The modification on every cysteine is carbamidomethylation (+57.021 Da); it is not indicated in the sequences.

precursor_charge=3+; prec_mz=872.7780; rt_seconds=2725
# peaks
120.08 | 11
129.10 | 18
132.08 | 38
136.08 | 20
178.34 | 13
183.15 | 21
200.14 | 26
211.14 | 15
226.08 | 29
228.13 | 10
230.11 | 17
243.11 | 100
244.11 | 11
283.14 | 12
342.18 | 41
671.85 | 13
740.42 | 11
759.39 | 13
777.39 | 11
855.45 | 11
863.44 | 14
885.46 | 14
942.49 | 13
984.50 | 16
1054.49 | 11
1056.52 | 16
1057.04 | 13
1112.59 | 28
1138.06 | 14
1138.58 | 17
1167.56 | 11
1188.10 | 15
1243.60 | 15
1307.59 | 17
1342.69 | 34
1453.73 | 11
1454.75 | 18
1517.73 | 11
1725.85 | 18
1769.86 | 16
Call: NQVYTQLSEVDQVKEDLTEHIK
ID confidence: good
Alternative assignments: none
Chemical formula: C113H182N30O41 | Monoisotopic mass: 2615.3079 Da | Share of listed intensity explained: 53% | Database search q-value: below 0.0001 | From protein: Melanoma inhibitory activity protein 2 (Mia2, Q91ZV0) | Protein positions: 929-950 | Species: Mus musculus
Explained peaks:
243.11 b2
342.18 b3
226.08 b2-NH3
1112.59 y9
200.14 int(QV-CO)
136.08 imm Y
1454.75 y12
129.10 y1-H2O
230.11 int(TQ)
1056.52 y18++
1769.86 y15
984.50 y8
885.46 y15++
1138.06 y19++
740.42 y6
855.45 y7
228.13 int(QV)

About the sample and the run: Derived from Mus musculus. Sample details: material: liver; extract: carbamyl-lysine peptide immunoenrichment. Enzyme: trypsin. Instrument used: Orbitrap Fusion Lumos. Fragmentation used: HCD.